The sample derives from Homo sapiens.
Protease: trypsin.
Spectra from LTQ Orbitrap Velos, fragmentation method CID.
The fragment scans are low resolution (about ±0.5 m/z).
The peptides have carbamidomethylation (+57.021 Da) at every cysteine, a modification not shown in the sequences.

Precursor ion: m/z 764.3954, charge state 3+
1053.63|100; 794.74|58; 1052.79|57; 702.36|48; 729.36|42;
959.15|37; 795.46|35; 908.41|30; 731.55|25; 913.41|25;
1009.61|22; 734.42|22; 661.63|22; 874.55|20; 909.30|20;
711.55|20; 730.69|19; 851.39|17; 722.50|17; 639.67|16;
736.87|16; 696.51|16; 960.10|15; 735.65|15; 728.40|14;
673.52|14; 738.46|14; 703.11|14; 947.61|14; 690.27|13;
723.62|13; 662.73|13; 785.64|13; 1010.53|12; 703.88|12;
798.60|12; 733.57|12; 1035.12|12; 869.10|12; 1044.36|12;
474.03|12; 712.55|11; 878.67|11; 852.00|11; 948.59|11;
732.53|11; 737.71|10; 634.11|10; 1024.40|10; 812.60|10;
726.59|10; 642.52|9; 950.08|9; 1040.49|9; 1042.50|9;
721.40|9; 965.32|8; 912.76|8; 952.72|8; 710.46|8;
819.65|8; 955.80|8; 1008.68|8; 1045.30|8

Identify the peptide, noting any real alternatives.
SVSTTNIAGHFNDESPLGLR[+10.0083]R[+10.0083]
Estimated confidence: very strong
Close rivals: nothing close

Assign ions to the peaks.
794.74 = y14++ | 1052.79 = y19++ | 702.36 = y19+++ | 959.15 = y17++ | 908.41 = y16++ | 731.55 = y6 | 1009.61 = y18++ | 851.39 = y15++ | 947.61 = y8 | 732.53 = y6 isotope